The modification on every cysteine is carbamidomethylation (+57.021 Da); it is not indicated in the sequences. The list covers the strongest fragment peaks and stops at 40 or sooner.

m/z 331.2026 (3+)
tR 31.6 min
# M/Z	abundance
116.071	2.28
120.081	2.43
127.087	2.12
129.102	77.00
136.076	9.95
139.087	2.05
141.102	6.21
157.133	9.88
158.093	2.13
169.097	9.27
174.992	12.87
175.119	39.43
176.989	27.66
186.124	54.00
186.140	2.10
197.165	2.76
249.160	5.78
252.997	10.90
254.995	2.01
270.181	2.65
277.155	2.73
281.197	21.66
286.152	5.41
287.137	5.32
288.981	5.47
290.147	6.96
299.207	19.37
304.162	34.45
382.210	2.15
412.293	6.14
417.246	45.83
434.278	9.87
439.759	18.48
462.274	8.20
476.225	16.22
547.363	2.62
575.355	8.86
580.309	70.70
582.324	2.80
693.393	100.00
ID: LGKLYLER [99%]
Theoretical neutral mass: 990.5862 Da
Mass error: -0.2 ppm
Explained intensity: 69%
Species: Homo sapiens
Residues whose order the peaks leave open: G2-K3
Ion assignments: 175.119 -> y1, 304.162 -> y2, 417.246 -> y3, 580.309 -> y4, 693.393 -> y5, 439.759 -> y7^2, 299.207 -> b3, 412.293 -> b4, 575.355 -> b5, 158.093 -> y1-NH3, 286.152 -> y2-H2O, 287.137 -> y2-NH3, 281.197 -> b3-H2O, 141.102 -> b3-H2O^2, 547.363 -> a5, 186.124 -> internal-GK, 249.160 -> internal-LY-CO, 277.155 -> internal-LY, 462.274 -> internal-GKLY, 136.076 -> immonium Y

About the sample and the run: In terms of species, the sample is from Homo sapiens. Protease: trypsin. Fragmentation type: HCD.